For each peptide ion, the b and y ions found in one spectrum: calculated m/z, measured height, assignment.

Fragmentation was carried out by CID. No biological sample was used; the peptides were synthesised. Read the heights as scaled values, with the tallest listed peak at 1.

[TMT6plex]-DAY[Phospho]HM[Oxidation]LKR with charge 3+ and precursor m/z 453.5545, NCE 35
[175.1190,0.46] [y(1)],
[282.1703,0.16] [y(4)++],
[303.2139,0.18] [y(2)],
[345.1971,0.25] [b(1)],
[350.6998,0.10] [y(5)++],
[398.6651,1.00] [b(4)++],
[416.2980,0.47] [y(3)],
[472.1828,0.63] [b(5)++],
[507.7332,0.25] [y(7)++],
[528.7248,0.32] [b(6)++],
[563.3334,0.32] [y(4)],
[592.7723,0.70] [b(7)++],
[659.2639,0.16] [b(3)],
[700.3923,0.02] [y(5)],
[796.3228,0.11] [b(4)],
[943.4219,0.01] [y(6)]

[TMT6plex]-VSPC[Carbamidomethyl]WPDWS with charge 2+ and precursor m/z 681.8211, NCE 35
[292.1292,0.04] [y(2)],
[329.2386,0.06] [b(1)],
[416.2707,0.06] [b(2)],
[504.2089,0.70] [y(4)],
[690.2882,0.06] [y(5)],
[859.4333,1.00] [b(5)],
[947.3716,0.04] [y(7)],
[1034.4037,0.05] [y(8)],
[1071.5131,0.11] [b(7)]

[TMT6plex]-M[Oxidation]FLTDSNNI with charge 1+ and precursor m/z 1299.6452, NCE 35
[377.2056,0.03] [b(1)],
[524.2740,0.09] [b(2)],
[637.3581,0.21] [b(3)],
[663.2944,0.01] [y(6)],
[738.4058,0.17] [b(4)],
[776.3785,0.02] [y(7)],
[853.4327,1.00] [b(5)],
[923.4469,0.07] [y(8)],
[940.4647,0.17] [b(6)],
[1054.5077,0.32] [b(7)],
[1168.5505,0.56] [b(8)]

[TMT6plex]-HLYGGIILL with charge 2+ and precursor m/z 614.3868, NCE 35
[245.1860,0.04] [y(2)],
[358.2700,0.02] [y(3)],
[379.2133,0.03] [b(5)++],
[435.7554,0.37] [b(6)++],
[480.3132,0.01] [b(2)],
[492.2974,1.00] [b(7)++],
[548.8395,0.33] [b(8)++],
[643.3765,0.02] [b(3)],
[757.4194,0.03] [b(5)],
[870.5035,0.15] [b(6)],
[983.5876,0.14] [b(7)]